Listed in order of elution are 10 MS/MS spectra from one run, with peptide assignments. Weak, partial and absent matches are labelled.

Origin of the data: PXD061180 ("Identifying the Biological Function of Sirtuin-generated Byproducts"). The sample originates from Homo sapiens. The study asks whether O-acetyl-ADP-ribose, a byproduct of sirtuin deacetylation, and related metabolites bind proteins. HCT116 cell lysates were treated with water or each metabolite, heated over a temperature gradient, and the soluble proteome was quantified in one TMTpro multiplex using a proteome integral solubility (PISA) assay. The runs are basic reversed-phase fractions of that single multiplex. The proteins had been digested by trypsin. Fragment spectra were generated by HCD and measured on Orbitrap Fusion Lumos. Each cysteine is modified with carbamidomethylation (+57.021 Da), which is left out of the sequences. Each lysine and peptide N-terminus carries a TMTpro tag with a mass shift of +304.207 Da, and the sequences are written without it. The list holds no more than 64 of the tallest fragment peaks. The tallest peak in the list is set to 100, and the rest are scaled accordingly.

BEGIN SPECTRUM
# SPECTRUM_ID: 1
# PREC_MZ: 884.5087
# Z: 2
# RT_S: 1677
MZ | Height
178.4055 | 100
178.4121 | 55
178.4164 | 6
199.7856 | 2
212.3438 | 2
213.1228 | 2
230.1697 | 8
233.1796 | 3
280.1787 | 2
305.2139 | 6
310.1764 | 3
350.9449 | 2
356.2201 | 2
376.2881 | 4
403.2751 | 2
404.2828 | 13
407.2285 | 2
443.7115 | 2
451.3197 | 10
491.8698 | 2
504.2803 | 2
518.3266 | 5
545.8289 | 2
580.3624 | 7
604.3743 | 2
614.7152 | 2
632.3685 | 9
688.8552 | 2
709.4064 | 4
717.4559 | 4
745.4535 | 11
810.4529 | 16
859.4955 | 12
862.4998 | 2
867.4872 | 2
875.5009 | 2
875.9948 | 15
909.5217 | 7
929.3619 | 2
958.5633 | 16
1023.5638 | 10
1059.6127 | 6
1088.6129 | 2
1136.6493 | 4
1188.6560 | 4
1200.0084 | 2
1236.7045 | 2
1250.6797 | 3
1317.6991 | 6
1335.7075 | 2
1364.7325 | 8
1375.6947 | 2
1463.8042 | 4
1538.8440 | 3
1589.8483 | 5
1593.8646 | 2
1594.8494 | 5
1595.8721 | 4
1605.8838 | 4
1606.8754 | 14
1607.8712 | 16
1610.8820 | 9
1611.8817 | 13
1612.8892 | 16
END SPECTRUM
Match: VNNLNVTEEK
ID confidence: 99%
Alternatives: n/a
Calculated monoisotopic mass: 1767.0024 Da; Precursor mass error: +0.3 ppm; Order not fixed by the main ion series: none
Identified fragments: 305.2139 whole tag | 376.2881 a1 | 404.2828 b1 | 451.3197 y1 | 518.3266 b2 | 580.3624 y2 | 604.3743 a3 | 632.3685 b3 | 709.4064 y3 | 717.4559 a4 | 745.4535 b4 | 810.4529 y4 | 859.4955 b5 | 875.5009 parent-H2O 2+ | 875.9948 parent-NH3 2+ | 909.5217 y5 | 958.5633 b6 | 1023.5638 y6 | 1059.6127 b7 | 1136.6493 y7 | 1188.6560 b8 | 1250.6797 y8 | 1317.6991 b9 | 1364.7325 y9

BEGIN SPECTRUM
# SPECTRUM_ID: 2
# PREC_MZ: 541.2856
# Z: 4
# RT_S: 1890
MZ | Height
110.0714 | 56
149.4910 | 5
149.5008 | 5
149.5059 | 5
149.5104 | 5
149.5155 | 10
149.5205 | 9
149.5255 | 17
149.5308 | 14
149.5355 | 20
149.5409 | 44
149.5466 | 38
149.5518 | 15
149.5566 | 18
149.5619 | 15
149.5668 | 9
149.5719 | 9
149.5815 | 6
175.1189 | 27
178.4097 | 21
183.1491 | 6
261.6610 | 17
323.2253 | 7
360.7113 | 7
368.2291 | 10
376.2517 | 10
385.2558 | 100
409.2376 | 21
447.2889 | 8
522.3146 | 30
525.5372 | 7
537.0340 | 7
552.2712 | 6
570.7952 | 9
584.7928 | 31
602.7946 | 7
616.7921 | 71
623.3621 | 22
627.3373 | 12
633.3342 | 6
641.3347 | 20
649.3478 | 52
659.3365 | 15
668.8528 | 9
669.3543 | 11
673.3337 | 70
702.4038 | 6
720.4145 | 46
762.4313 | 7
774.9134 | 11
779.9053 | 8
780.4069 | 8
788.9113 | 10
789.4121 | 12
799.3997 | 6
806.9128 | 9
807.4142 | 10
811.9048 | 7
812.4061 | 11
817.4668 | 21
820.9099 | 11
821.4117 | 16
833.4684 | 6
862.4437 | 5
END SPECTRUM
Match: AASDIAM(+15.99)TELPPTHPIR with a sodium ion in place of a proton (+21.982 Da); the site is not settled
ID confidence: 90%
Alternatives: n/a
Identified fragments: 110.0714 H immonium | 175.1189 y1 | 261.6610 y4 2+ | 360.7113 y6 2+ | 368.2291 y3-NH3 | 376.2517 b1 | 385.2558 y3 | 409.2376 y7 2+ | 447.2889 b2 | 522.3146 y4 | 537.0340 parent-NH3 4+ | 623.3621 y5 | 649.3478 b4 | 702.4038 y6-H2O | 720.4145 y6 | 762.4313 b5 | 817.4668 y7 | 833.4684 b6

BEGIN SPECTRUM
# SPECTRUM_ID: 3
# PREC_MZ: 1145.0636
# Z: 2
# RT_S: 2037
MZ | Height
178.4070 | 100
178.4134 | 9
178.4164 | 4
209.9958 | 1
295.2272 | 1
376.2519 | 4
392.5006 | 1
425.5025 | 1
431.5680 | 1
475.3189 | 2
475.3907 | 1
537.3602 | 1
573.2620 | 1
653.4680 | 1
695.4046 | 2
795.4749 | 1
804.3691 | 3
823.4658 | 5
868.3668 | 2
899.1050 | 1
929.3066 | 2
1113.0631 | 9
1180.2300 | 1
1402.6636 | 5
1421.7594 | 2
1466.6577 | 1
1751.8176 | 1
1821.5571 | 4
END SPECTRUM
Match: AVGYQPTLATDMGTM(+15.99)QER
ID confidence: 50%
Alternatives: AVGYQPTLATDM(+15.99)GTMQER (40%)
Identified fragments, assuming the first: 376.2519 b1 | 475.3189 b2 | 695.4046 b4 | 804.3691 y7-CH4SO | 823.4658 b5 | 868.3668 y7 | 1113.0631 parent-CH4SO 2+ | 1402.6636 y13-CH4SO | 1421.7594 b11 | 1466.6577 y13

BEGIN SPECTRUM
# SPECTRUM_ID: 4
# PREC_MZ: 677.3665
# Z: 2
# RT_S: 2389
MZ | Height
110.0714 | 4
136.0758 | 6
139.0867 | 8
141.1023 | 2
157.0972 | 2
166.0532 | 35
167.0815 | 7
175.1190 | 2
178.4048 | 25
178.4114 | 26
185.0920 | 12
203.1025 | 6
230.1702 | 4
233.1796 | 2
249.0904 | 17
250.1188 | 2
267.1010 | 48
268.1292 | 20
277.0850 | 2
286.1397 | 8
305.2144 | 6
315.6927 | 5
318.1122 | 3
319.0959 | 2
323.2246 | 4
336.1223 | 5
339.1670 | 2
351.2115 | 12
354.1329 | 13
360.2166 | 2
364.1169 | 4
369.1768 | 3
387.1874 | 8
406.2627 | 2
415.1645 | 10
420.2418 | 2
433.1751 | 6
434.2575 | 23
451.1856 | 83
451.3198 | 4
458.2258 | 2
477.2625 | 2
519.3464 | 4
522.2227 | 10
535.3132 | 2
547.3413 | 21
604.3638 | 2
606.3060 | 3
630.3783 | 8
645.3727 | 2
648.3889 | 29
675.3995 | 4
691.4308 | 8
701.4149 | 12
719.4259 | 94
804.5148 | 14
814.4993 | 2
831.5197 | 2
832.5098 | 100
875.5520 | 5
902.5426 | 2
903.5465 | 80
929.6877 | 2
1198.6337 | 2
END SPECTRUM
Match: EITALAPSTM(+15.99)
ID confidence: 99%
Alternatives: n/a
Calculated monoisotopic mass: 1352.7182 Da; Precursor mass error: +0.2 ppm; Order not fixed by the main ion series: none
Identified fragments: 157.0972 PS-CO internal | 166.0532 y1 | 167.0815 PS-H2O internal | 185.0920 PS internal | 203.1025 y2-CH4SO | 249.0904 y2-H2O | 267.1010 y2 | 268.1292 PST-H2O internal | 286.1397 PST internal | 305.2144 whole tag | 336.1223 y3-H2O | 354.1329 y3 | 387.1874 y4-CH4SO | 406.2627 a1 | 433.1751 y4-H2O | 434.2575 b1 | 451.1856 y4 | 458.2258 y5-CH4SO | 519.3464 a2 | 522.2227 y5 | 547.3413 b2 | 630.3783 b3-H2O | 648.3889 b3 | 691.4308 a4 | 701.4149 b4-H2O | 719.4259 b4 | 804.5148 a5 | 814.4993 b5-H2O | 832.5098 b5 | 875.5520 a6 | 903.5465 b6

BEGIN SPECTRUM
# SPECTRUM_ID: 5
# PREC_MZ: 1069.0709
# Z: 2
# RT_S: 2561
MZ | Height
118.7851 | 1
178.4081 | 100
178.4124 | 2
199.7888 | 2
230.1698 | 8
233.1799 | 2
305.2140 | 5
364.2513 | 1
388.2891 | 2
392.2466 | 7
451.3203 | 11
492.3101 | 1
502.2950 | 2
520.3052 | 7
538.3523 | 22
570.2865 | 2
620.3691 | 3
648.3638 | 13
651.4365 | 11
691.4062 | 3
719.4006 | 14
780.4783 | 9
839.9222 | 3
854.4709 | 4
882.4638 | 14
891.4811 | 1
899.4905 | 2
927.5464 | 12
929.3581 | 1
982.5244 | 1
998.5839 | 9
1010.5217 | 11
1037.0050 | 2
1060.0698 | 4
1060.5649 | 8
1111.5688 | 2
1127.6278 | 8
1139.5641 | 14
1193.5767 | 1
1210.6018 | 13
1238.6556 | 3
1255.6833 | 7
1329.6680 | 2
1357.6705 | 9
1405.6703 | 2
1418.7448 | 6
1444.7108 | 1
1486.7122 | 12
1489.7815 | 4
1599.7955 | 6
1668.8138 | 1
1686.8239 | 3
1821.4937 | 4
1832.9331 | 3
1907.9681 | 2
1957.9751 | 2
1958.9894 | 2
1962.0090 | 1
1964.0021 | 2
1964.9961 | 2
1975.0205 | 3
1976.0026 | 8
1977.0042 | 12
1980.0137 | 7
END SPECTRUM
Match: SQQAYQEAFEISK
ID confidence: 99%
Alternatives: n/a
Calculated monoisotopic mass: 2136.1348 Da; Precursor mass error: -3.5 ppm; Order not fixed by the main ion series: none
Identified fragments: 305.2140 whole tag | 364.2513 a1 | 392.2466 b1 | 451.3203 y1 | 492.3101 a2 | 502.2950 b2-H2O | 520.3052 b2 | 538.3523 y2 | 620.3691 a3 | 648.3638 b3 | 651.4365 y3 | 691.4062 a4 | 719.4006 b4 | 780.4783 y4 | 854.4709 a5 | 882.4638 b5 | 927.5464 y5 | 982.5244 a6 | 998.5839 y6 | 1010.5217 b6 | 1060.0698 parent-H2O 2+ | 1060.5649 parent-NH3 2+ | 1111.5688 a7 | 1127.6278 y7 | 1139.5641 b7 | 1193.5767 b8-NH3 | 1210.6018 b8 | 1238.6556 y8-NH3 | 1255.6833 y8 | 1329.6680 a9 | 1357.6705 b9 | 1418.7448 y9 | 1486.7122 b10 | 1489.7815 y10 | 1599.7955 b11 | 1668.8138 b12-H2O | 1686.8239 b12

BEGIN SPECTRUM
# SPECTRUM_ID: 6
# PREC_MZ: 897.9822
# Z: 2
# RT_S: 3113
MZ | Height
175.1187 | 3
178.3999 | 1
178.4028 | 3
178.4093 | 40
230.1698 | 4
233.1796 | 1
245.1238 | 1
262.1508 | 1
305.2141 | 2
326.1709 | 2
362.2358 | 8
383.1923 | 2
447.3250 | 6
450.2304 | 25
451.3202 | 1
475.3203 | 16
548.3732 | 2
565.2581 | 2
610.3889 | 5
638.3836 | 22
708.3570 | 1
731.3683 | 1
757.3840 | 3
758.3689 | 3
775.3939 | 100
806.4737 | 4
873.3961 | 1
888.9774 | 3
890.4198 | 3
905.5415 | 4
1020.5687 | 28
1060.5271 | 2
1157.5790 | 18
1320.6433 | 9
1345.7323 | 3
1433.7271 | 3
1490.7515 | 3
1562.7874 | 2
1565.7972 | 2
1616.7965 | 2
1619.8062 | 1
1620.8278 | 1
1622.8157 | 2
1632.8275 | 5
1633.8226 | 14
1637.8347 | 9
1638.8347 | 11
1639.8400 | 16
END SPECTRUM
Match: GIYPAVDPLDSTSR
ID confidence: 99%
Alternatives: n/a
Calculated monoisotopic mass: 1793.9484 Da; Precursor mass error: +0.8 ppm; Order not fixed by the main ion series: P8-L9, S11-T12
Identified fragments: 175.1187 y1 | 245.1238 y2-NH3 | 262.1508 y2 | 305.2141 whole tag | 326.1709 DPL internal | 362.2358 b1 | 383.1923 PAVD internal | 447.3250 a2 | 450.2304 y4 | 475.3203 b2 | 565.2581 y5 | 610.3889 a3 | 638.3836 b3 | 708.3570 y13-H2O 2+ | 757.3840 y7-H2O | 758.3689 y7-NH3 | 775.3939 y7 | 806.4737 b5 | 873.3961 y8-NH3 | 888.9774 parent-H2O 2+ | 890.4198 y8 | 905.5415 b6 | 1020.5687 b7 | 1060.5271 y10 | 1157.5790 y11 | 1320.6433 y12 | 1345.7323 b10 | 1433.7271 y13

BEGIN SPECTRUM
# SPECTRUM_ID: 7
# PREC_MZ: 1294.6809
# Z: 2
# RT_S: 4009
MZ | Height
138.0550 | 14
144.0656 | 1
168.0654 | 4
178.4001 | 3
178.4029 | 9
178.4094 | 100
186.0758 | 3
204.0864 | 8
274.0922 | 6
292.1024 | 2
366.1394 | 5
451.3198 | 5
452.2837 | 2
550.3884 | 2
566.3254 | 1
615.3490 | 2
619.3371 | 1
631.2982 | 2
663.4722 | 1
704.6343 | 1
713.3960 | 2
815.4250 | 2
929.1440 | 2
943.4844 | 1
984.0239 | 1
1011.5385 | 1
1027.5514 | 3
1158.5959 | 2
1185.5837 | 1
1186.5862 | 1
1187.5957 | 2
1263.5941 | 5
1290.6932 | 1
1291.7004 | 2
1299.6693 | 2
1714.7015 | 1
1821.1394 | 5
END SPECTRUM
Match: FYAEQGGQIYDEGYLVK
ID confidence: 90%
Alternatives: n/a
Calculated monoisotopic mass: 2587.3456 Da; Precursor mass error: +0.7 ppm; Order not fixed by the main ion series: A3-E4, G6-Q8, Y10-Y14
Identified fragments: 451.3198 y1 | 452.2837 b1 | 550.3884 y2 | 615.3490 b2 | 663.4722 y3 | 815.4250 b4 | 943.4844 b5 | 1185.5837 b8 | 1186.5862 b8 isotope | 1187.5957 b8 2nd isotope | 1290.6932 y8

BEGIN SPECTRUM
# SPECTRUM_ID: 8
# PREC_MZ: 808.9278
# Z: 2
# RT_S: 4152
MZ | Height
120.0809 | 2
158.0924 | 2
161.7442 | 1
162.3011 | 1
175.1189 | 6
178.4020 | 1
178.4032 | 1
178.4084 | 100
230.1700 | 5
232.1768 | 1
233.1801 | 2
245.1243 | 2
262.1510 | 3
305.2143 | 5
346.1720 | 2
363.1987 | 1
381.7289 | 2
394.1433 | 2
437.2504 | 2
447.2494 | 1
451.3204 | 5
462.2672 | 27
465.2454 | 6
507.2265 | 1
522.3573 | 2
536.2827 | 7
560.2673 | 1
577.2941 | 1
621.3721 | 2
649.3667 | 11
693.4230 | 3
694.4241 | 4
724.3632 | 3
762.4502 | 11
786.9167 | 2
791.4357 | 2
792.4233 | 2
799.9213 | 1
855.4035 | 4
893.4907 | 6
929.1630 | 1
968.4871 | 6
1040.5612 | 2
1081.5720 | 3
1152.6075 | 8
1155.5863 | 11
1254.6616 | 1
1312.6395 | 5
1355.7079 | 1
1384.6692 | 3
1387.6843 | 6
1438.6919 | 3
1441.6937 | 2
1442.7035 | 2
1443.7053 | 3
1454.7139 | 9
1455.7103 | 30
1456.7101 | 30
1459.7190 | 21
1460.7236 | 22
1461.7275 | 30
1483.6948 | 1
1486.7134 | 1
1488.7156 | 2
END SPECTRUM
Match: CAIIMFDVTSR
ID confidence: 99%
Alternatives: n/a
Calculated monoisotopic mass: 1615.8387 Da; Precursor mass error: +1.5 ppm; Order not fixed by the main ion series: none
Identified fragments: 120.0809 F immonium | 158.0924 y1-NH3 | 175.1189 y1 | 245.1243 y2-NH3 | 262.1510 y2 | 305.2143 whole tag | 346.1720 y3-NH3 | 363.1987 y3 | 394.1433 MFD internal | 437.2504 a1 | 462.2672 y4 | 465.2454 b1 | 507.2265 IMFD internal | 536.2827 b2 | 560.2673 y5-NH3 | 577.2941 y5 | 621.3721 a3 | 649.3667 b3 | 724.3632 y6 | 762.4502 b4 | 799.9213 parent-H2O 2+ | 855.4035 y7 | 893.4907 b5 | 968.4871 y8 | 1040.5612 b6 | 1081.5720 y9 | 1152.6075 y10 | 1155.5863 b7 | 1254.6616 b8 | 1355.7079 b9

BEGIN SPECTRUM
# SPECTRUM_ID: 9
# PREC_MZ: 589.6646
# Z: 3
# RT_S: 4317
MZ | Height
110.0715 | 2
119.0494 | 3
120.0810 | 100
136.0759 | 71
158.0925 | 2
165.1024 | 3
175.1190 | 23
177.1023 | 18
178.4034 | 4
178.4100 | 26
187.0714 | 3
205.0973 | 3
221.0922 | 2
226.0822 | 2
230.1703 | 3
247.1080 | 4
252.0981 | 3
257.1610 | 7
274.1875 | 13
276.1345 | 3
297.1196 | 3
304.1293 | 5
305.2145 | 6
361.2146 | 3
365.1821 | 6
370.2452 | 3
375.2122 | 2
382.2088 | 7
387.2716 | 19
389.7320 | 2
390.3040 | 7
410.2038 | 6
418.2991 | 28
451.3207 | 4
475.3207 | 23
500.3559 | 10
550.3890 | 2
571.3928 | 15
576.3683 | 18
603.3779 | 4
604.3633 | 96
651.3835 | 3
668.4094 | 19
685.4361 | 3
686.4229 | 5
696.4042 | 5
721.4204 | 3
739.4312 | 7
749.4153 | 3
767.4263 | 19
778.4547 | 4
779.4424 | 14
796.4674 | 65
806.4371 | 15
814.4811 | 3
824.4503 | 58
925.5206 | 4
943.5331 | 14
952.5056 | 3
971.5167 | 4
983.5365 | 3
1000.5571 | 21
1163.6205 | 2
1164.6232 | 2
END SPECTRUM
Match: LGEYGFQN(-17.03)ALIVR
ID confidence: 70%
Alternatives: something else (30%)
Identified fragments: 120.0810 F immonium | 136.0759 Y immonium | 158.0925 y1-NH3 | 175.1190 y1 | 177.1023 GF-CO internal | 187.0714 GE internal | 205.0973 GF internal | 221.0922 YG internal | 226.0822 QN(-17.03) internal | 257.1610 y2-NH3 | 274.1875 y2 | 276.1345 FQ internal | 297.1196 QN(-17.03)A internal | 305.2145 whole tag | 370.2452 y3-NH3 | 387.2716 y3 | 390.3040 a1 | 410.2038 QN(-17.03)AL internal | 418.2991 b1 | 475.3207 b2 | 500.3559 y4 | 571.3928 y5 | 576.3683 a3 | 604.3633 b3 | 651.3835 y6-NH3 | 668.4094 y6 | 739.4312 a4 | 749.4153 b4-H2O | 767.4263 b4 | 779.4424 y7-NH3 | 796.4674 y7 | 806.4371 b5-H2O | 824.4503 b5 | 943.5331 y8 | 971.5167 b6 | 983.5365 y9-NH3 | 1000.5571 y9 | 1163.6205 y10 | 1164.6232 y10 isotope

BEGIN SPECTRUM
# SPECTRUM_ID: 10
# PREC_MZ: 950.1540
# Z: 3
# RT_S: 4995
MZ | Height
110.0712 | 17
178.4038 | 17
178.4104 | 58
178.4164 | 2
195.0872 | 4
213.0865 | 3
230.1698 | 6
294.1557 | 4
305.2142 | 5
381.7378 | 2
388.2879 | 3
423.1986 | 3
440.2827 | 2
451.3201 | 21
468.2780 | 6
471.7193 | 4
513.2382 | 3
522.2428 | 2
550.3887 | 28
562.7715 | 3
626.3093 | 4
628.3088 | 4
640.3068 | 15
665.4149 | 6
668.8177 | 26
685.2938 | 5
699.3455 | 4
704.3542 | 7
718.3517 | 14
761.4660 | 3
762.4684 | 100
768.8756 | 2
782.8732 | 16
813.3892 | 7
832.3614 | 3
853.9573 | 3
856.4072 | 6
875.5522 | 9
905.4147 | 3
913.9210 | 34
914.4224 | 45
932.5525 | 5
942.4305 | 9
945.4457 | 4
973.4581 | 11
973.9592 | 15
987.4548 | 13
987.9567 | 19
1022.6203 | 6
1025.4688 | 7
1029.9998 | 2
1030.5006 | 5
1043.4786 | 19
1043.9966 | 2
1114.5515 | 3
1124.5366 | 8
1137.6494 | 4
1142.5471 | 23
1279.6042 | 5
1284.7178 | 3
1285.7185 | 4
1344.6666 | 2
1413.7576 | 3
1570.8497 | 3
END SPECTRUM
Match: YCANETVHGVEFDFIPDVK
ID confidence: 99%
Alternatives: n/a
Calculated monoisotopic mass: 2847.4399 Da; Precursor mass error: +0.1 ppm; Order not fixed by the main ion series: none
Identified fragments: 110.0712 H immonium | 195.0872 HG internal | 213.0865 PD internal | 294.1557 VHG internal | 305.2142 whole tag | 381.7378 y4 2+ | 423.1986 HGVE internal | 440.2827 a1 | 451.3201 y1 | 468.2780 b1 | 550.3887 y2 | 628.3088 b2 | 640.3068 b8 2+ | 665.4149 y3 | 668.8177 b9 2+ | 699.3455 b3 | 718.3517 b10 2+ | 762.4684 y4 | 782.8732 b11 2+ | 813.3892 b4 | 853.9573 y12 2+ | 856.4072 b12 2+ | 875.5522 y5 | 905.4147 b13-NH3 2+ | 913.9210 b13 2+ | 914.4224 b13 2+ isotope | 942.4305 b5 | 987.4548 b14 2+ | 987.9567 b14 2+ isotope | 1022.6203 y6 | 1025.4688 b6-H2O | 1043.4786 b6 | 1043.9966 b15 2+ | 1114.5515 a7 | 1124.5366 b7-H2O | 1137.6494 y7 | 1142.5471 b7 | 1279.6042 b8 | 1284.7178 y8 | 1285.7185 y8 isotope | 1413.7576 y9